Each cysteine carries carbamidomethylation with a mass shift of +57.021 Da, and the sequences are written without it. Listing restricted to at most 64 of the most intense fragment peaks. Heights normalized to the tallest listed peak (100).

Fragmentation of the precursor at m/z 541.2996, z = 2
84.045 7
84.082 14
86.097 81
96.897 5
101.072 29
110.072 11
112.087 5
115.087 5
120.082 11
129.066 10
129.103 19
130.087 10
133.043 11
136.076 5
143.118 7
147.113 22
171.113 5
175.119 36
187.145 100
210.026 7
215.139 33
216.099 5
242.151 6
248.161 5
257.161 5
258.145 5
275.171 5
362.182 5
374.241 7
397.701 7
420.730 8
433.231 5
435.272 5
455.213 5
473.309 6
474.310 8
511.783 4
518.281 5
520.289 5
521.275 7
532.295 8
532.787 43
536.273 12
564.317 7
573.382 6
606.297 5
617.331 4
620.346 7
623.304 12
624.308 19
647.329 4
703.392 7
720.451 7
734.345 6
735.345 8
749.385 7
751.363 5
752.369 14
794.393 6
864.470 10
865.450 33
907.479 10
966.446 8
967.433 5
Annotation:
ion	m/z
a1	84.05
immonium L/I	86.10
immonium Q	101.07
immonium H	110.07
immonium R-NH3	112.09
immonium F	120.08
y1	175.12
b3	362.18
b6^2+	397.70
y6-NH3^2+	420.73
y3	435.27
b4	518.28
parent-H2O^2+	532.30
parent-NH3^2+	532.79
y4	564.32
b5	647.33
y5-NH3	703.39
b6	794.39
b7	907.48
Likeliest peptide: [Gln->pyro-Glu]-QLHREFLR (firm, 98%)
Modifications: cyclisation to pyroglutamate on the N-terminus
Elemental formula: C49H76N16O12
Bonds covered: 5 of 7
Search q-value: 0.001
Residues whose order the peaks leave open: Q1-H3

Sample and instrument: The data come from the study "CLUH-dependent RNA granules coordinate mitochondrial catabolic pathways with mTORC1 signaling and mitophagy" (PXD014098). Source organism: Mus musculus. The study asks how the mRNA-binding protein CLUH organises mitochondrial metabolism in liver cells in response to nutrients. Label-free proteomics compared primary hepatocytes from liver-specific Cluh knockout mice and wild-type littermates, under basal glucose-rich medium and after 2 h of HBSS starvation. Conditions of this sample: material: primary hepatocytes; genotype: liver-specific Cluh knockout. Peptides were produced with trypsin as the protease. Instrument: Q Exactive; fragmentation: HCD.